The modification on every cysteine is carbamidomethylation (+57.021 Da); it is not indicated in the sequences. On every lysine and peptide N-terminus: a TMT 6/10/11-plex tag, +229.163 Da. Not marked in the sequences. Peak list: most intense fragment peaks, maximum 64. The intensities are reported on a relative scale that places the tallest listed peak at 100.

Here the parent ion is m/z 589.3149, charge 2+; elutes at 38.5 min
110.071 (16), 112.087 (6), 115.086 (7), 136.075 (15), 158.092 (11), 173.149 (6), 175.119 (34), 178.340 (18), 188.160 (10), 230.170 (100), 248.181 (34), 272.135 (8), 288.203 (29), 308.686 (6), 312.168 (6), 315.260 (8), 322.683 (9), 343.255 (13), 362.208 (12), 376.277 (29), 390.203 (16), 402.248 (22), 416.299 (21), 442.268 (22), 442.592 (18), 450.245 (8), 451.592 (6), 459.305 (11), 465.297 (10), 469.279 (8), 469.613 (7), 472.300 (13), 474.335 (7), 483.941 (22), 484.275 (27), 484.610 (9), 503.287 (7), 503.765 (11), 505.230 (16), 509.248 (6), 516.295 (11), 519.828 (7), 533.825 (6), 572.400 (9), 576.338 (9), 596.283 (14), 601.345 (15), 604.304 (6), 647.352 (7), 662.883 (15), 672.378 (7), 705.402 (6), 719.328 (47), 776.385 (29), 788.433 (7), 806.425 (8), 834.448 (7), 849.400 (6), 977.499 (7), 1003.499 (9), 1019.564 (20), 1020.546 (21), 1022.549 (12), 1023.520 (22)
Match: CIGTDLNR
Estimated probability: 95%
Modified residues: only the fixed ones | Molecular formula: C45[13C]4H85N14[15N]O16S | Mass error: +2.4 ppm | Share of listed intensity explained: 27% | Backbone bonds with an ion: 4 of 7
Annotated peaks:
- y1, 175.119
- y3, 402.248
- y7, 788.433
- b1, 390.203
- b2, 503.287
- b5, 776.385
- b7, 1003.499
- y1-NH3, 158.092
- y2-NH3, 272.135
- a1, 362.208
- imm R-NH3, 112.087
- tag ion, 230.170

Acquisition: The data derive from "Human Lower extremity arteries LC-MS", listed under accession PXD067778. The sample derives from Homo sapiens. The study screens proteins in lower extremity arteries from patients with type 2 diabetes and from non-diabetic controls to find therapeutic targets for diabetic vascular complications. Three diabetic and three control artery samples, obtained at amputation, were labelled with a 6-plex TMT and measured together in repeated injections. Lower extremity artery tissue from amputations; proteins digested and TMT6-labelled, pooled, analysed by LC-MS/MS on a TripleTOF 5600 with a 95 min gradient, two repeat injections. Recorded for this sample: material: lower extremity artery. Enzyme: trypsin. Mass spectrometer TripleTOF 5600, fragmentation HCD.